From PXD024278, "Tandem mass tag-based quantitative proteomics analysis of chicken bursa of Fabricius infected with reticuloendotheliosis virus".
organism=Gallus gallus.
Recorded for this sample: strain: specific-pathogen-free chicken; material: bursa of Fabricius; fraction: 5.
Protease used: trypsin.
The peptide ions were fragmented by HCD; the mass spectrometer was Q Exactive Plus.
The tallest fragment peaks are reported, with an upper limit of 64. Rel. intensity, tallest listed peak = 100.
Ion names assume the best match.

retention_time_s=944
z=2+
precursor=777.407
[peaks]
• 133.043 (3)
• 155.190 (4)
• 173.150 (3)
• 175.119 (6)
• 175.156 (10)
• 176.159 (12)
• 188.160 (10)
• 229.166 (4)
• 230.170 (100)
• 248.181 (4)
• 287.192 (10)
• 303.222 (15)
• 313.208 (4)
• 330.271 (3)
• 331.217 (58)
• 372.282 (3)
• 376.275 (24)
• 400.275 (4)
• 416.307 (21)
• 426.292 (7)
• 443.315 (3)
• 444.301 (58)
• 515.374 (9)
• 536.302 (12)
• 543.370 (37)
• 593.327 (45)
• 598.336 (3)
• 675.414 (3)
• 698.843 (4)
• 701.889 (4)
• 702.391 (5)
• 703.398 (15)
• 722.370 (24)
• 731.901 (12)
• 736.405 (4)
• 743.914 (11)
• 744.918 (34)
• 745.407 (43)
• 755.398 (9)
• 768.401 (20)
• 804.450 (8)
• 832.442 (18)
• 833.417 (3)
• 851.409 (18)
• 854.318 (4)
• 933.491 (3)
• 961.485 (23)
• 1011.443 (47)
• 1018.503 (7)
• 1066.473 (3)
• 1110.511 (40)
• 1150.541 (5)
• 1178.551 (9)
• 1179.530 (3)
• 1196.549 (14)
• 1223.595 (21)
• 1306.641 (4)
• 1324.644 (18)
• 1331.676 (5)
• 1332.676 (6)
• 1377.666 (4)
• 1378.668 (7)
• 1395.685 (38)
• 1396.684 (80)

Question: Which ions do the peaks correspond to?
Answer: intact tag (230.170), b1 (331.217), b2 (444.301), y6 (1011.443), y3 (593.327), y7 (1110.511), b3 (543.370), y4 (722.370), y1 (376.275), b6 (961.485), y8 (1223.595), a2 (416.307), prec-H2O++ (768.401), b5 (832.442), y5 (851.409), b4 (703.398), a1 (303.222), y2 (536.302), a3 (515.374), a5 (804.450), b7 (1018.503), b2-H2O (426.292), a6 (933.491), imm C(cam) (133.043)

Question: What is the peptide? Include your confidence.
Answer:
1) (tmt)-TIVC(cam)EEGC(cam)K(tmt) | confident

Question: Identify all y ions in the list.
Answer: y1, y2, y3, y4, y5, y6, y7 and y8.

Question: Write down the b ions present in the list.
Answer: b1, b2, b3, b4, b5, b6 and b7.

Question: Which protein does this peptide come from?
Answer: Sphingomyelin phosphodiesterase acid like 3A (SMPDL3A, A0A8V0YFT3), residues 492 to 500.